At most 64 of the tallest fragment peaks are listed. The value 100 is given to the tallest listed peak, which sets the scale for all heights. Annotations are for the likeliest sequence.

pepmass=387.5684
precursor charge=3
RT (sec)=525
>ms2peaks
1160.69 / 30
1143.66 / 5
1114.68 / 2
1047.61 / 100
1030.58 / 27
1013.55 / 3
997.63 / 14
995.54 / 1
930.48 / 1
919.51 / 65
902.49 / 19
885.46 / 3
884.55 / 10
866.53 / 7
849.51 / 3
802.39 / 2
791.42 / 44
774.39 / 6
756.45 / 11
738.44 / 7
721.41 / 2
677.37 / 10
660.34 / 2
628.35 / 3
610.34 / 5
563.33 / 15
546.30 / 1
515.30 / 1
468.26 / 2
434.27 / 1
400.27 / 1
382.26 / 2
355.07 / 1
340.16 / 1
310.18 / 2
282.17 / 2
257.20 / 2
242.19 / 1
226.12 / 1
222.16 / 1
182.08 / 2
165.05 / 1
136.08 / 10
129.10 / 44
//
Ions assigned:
- 1047.61: y8
- 919.51: y7
- 791.42: y6
- 1160.69: precursor
- 1030.58: y8-NH3
- 902.49: y7-NH3
- 563.33: y4
- 136.08: Imm-Y
- 677.37: y5
- 774.39: y6-NH3
- 660.34: y5-NH3
- 257.20: int KK
- 182.08: y1
- 282.17: y4(2+)
- 310.18: y2
- 382.26: int PRK
- 546.30: y4-NH3
- 242.19: b2
Candidate: IKKNNPRKY
Certainty: near certain
Calculated monoisotopic mass: 1159.6826 Da
Precursor mass error: +0.7 ppm
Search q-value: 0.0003
Measured neutral mass: 1159.683 Da

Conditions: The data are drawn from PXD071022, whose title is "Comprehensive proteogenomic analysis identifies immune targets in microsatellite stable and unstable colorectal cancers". Sampled organism(s): Homo sapiens. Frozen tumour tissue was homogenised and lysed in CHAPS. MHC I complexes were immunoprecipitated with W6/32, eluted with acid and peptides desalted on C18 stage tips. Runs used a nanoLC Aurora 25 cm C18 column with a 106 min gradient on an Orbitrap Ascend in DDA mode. Conditions of this sample: material: primary tumor tissue (colon); clinical group: colorectal adenocarcinoma; extract: HLA class I peptides (W6/32 immunoprecipitation). The experiment did not involve protease digestion of the sample. The instrument in this experiment was Orbitrap Ascend.